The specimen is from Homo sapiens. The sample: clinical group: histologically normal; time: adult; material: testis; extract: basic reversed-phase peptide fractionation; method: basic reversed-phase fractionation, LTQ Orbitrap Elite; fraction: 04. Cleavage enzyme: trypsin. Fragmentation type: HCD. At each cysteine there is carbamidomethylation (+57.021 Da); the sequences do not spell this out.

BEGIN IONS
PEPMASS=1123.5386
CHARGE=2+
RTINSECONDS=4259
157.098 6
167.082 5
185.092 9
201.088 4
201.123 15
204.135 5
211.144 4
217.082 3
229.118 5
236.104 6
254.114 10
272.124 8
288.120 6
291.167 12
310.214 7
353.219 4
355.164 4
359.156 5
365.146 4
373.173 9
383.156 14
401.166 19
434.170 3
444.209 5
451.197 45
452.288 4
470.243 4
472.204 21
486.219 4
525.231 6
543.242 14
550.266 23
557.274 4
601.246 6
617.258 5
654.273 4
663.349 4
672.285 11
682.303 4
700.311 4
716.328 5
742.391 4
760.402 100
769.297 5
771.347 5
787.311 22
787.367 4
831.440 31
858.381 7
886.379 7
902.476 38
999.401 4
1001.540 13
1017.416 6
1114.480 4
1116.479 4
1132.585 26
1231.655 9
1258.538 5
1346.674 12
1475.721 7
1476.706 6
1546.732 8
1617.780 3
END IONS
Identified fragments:
- y2 +GK, 204.135
- y3 +S, 291.167
- y4 +C, 451.197
- y5 +V, 550.266
- y6 +L, 663.349
- y7 +P, 760.402
- y8 +A, 831.440
- y9 +A, 902.476
- y10 +V, 1001.540
- y11 +M, 1132.585
- y12 +V, 1231.655
- y13 +D, 1346.674
- y14 +E, 1475.721
- b2 +EV, 229.118
- b7, 700.311
- b8 +A, 771.347
- b11 +EDV, 1114.480
- y4-NH3, 434.170
- y7-H2O, 742.391
- b7-H2O, 682.303
- a2, 201.123
- int PS-CO, 157.098
- int PS-H2O, 167.082
- int PS, 185.092
- int EA, 201.088
- int PL, 211.144
- int SE, 217.082
- int PSS-H2O, 254.114
- int PSS, 272.124
- int SEA, 288.120
- int PLV, 310.214
- int AAPL, 353.219
- int SEAA, 359.156
- int PSSE, 401.166
- int PLVC, 470.243
- int PSSEA, 472.204
- int PSSEAA, 543.242
- int PLVCS, 557.274
Match: EVPSSEAAEDVMVAAPLVCSGK (confidence 0.99)
Chemical formula: C94H156N24O35S2; Error: +0.9 ppm; Source protein: Calcium-binding tyrosine phosphorylation-regulated protein (CABYR, O75952); Location: 208-229; Residues the ladder does not order: E1-V2, P3-A7, G21-K22